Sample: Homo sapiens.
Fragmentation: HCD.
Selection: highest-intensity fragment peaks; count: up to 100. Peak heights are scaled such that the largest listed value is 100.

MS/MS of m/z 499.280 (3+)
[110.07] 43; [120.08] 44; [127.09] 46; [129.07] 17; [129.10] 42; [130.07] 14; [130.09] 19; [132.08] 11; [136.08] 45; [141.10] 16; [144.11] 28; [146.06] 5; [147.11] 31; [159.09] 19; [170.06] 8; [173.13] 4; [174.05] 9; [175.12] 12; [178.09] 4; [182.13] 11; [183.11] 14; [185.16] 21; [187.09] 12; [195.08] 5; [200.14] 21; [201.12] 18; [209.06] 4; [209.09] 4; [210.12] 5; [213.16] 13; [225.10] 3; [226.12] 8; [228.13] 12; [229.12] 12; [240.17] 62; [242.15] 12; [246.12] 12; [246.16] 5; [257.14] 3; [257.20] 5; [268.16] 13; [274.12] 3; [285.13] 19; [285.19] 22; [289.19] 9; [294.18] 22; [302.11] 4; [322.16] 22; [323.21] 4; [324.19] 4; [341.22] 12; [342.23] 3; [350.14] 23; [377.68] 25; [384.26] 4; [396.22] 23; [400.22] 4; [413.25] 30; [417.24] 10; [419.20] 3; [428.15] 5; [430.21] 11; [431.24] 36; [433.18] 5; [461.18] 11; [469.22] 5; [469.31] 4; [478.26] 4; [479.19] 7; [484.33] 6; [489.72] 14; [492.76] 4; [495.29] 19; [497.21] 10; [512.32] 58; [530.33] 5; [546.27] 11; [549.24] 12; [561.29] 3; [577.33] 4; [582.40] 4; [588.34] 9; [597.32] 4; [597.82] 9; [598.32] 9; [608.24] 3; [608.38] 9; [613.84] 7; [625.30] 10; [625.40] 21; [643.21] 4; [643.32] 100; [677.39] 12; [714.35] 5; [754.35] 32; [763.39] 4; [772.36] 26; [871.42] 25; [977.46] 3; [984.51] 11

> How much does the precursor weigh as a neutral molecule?
1494.818 Da, which is the difference m/z − 1.00728 multiplied by 3.

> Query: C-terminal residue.
Lysine, written K.

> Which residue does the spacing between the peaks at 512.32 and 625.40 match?
A difference of 113.08 is observed; it matches leucine or isoleucine (L/I), residue mass 113.08.

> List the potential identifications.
{"[Carbamyl]-KIQVLVEPDHFK": "secure, 99%"}

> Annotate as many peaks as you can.
643.32 = y5+; 512.32 = b4+; 120.08 = imm F; 110.07 = imm H; 129.10 = y1-H2O+; 431.24 = y3+; 754.35 = y6-H2O+; 147.11 = y1+; 413.25 = b3+; 144.11 = a1+; 772.36 = y6+; 377.68 = y6-H2O++; 871.42 = y7+; 396.22 = b3-NH3+; 350.14 = int PDH; 322.16 = y5++; 294.18 = y2+; 285.19 = b2+; 625.40 = b5+; 200.14 = int QV-CO; 185.16 = int VL-CO; 130.09 = y1-NH3+; 495.29 = b4-NH3+; 285.13 = int HF; 201.12 = int VE-CO; 268.16 = b2-NH3+; 213.16 = int VL; 228.13 = int QV; 341.22 = int IQV; 229.12 = int VE; 242.15 = int IQ; 984.51 = y8+; 546.27 = y4+; 625.30 = y5-H2O+; 497.21 = int PDHF; 608.38 = b5-NH3+; 484.33 = a4+; 257.20 = a2+; 597.32 = y10-H2O++; 492.76 = y8++; 257.14 = int HF-CO